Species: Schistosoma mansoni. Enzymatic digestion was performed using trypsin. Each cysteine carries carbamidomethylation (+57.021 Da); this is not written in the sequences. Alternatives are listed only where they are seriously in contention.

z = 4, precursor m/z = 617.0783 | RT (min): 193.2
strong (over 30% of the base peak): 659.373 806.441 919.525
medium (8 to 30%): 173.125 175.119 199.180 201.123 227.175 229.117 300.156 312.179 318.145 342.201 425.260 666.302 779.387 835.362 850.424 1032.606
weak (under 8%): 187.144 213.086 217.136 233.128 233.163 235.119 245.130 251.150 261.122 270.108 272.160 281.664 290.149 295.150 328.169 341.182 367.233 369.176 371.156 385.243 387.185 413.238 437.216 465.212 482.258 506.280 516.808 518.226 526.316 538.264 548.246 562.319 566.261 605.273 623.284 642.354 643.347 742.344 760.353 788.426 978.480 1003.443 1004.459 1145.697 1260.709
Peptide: GPYFTGPDVSLADLILFPHLHR, 0.99
Mods: none
Elemental formula: C117H173N29O30
Calculated mass: 2464.2903 Da
Precursor mass error: -2.5 ppm
Explained intensity: 83%
Bonds covered: 15 of 21
Measured neutral mass: 2464.284 Da
Assignments:
y1	175.119
internal-LI-CO	199.180
internal-SL	201.123
internal-PD	213.086
internal-FP-CO	217.136
internal-LI	227.175
internal-DL	229.117
internal-PY-CO	233.128
internal-PH	235.119
internal-FP	245.130
internal-HL	251.150
internal-PY	261.122
internal-GPD	270.108
internal-SLA	272.160
y4++	281.664
a3	290.149
y2-NH3	295.150
internal-LAD	300.156
y2	312.179
b3	318.145
internal-DLI	342.201
internal-GPDV	369.176
internal-TGPD	371.156
internal-SLAD	387.185
internal-LADL	413.238
y3	425.260
a4	437.216
b4	465.212
y8++	516.808
a5	538.264
b5-H2O	548.246
y4	562.319
b5	566.261
b6-H2O	605.273
b6	623.284
y5-NH3	642.354
y5	659.373
y6	806.441
b8	835.362
y7	919.525
b10-H2O	1003.443
y8	1032.606
y9	1145.697
y10	1260.709